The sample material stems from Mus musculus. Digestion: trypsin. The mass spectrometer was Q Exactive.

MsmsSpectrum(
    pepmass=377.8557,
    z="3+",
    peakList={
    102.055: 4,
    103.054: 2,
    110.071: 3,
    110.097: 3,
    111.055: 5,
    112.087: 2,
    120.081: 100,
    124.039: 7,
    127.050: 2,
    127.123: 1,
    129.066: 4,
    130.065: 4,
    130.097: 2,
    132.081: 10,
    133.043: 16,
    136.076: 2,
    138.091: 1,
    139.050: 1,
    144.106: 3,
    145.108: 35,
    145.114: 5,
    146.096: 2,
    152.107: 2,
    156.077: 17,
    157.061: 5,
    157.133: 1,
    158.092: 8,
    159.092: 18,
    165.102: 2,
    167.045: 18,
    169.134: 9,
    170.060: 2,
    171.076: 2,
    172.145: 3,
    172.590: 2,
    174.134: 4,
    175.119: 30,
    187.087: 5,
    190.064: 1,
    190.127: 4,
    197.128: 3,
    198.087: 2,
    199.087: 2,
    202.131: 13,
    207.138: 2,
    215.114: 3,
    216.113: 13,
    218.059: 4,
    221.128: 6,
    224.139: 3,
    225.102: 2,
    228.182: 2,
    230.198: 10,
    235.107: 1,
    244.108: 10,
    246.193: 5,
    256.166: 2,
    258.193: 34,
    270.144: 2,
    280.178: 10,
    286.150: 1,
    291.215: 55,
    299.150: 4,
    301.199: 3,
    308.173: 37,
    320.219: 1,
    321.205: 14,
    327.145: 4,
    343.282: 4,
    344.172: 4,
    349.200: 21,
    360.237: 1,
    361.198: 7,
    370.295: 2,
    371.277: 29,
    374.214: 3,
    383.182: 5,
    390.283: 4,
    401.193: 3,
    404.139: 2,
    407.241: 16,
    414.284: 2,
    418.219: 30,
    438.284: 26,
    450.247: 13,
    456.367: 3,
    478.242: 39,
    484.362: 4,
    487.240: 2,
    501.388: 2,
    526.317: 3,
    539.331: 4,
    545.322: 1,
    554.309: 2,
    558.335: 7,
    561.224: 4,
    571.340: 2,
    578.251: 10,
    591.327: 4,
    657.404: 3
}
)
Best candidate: [+144.1021]-YVFC[+57.0215]GWR
Chance of being right: 99%
Formula: C51[13C]3H74N13[15N]O11S | Calculated mass: 1130.5453 Da | Precursor error: -0.0 ppm | Intensity explained: 40% | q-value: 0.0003 | Source protein: Disintegrin and metalloproteinase domain-containing protein 32 (Adam32, Q8K410) | Organism: Mus musculus | Observed mass: 1130.545 Da | Residues the ladder does not order: none
Peak identities:
* 175.119 = y1
* 361.198 = y2
* 418.219 = y3
* 578.251 = y4
* 308.173 = b1
* 407.241 = b2
* 554.309 = b3
* 158.092 = y1-NH3
* 344.172 = y2-NH3
* 172.590 = y2-NH3²⁺
* 401.193 = y3-NH3
* 561.224 = y4-NH3
* 280.178 = a1
* 526.317 = a3
* 404.139 = C[+57.0215]GW internal
* 112.087 = immonium R-NH3
* 120.081 = immonium F
* 133.043 = immonium C(cam)
* 136.076 = immonium Y
* 159.092 = immonium W
* 145.108 = whole tag